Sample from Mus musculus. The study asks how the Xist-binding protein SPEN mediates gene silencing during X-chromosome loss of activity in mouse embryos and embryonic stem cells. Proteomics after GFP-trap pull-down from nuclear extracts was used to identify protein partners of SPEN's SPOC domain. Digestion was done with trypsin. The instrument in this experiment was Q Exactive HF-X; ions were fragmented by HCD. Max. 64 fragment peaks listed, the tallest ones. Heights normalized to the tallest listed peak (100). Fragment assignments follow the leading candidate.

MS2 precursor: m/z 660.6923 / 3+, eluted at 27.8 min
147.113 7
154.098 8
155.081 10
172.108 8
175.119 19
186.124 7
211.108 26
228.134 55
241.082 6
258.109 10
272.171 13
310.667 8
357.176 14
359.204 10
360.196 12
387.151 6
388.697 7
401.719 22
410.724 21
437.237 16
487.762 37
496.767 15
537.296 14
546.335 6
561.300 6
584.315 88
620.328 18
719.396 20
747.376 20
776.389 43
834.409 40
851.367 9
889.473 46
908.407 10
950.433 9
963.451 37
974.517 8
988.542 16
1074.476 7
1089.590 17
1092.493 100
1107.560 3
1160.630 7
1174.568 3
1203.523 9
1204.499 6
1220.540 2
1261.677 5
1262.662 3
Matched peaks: {"175.119": "y1", "258.109": "int. QE", "310.667": "b6++", "388.697": "y6++", "401.719": "b8-H2O++", "410.724": "b8++", "437.237": "b9-H2O++", "487.762": "b10-H2O++", "496.767": "b10++", "537.296": "b11-H2O++", "561.300": "y4", "620.328": "b6", "719.396": "b7", "776.389": "y6", "889.473": "y7", "974.517": "b10-H2O", "988.542": "y8", "1089.590": "y9", "1160.630": "y10", "1261.677": "y11"}
Candidate sequences:
1. HRASPAVTATVLSQEKER (0.99)
Mods: none
Theoretical neutral mass: 1979.0548 Da
Precursor error: +0.1 ppm
Matched intensity: 40%
Bond coverage: 9 of 17
Protein's organism: Mus musculus
Observed mass: 1979.055 Da
Stretches of unproven order: H1-A6, S13-Q14, E15-E17
Likely co-fragmented peptide: VQEESYPQSPR (2+, m/z 660.31): b2 228.134, y2 272.171, b3 357.176, y3 359.204, y5 584.315, y6 747.376, y7 834.409, y8 963.451, y9 1092.493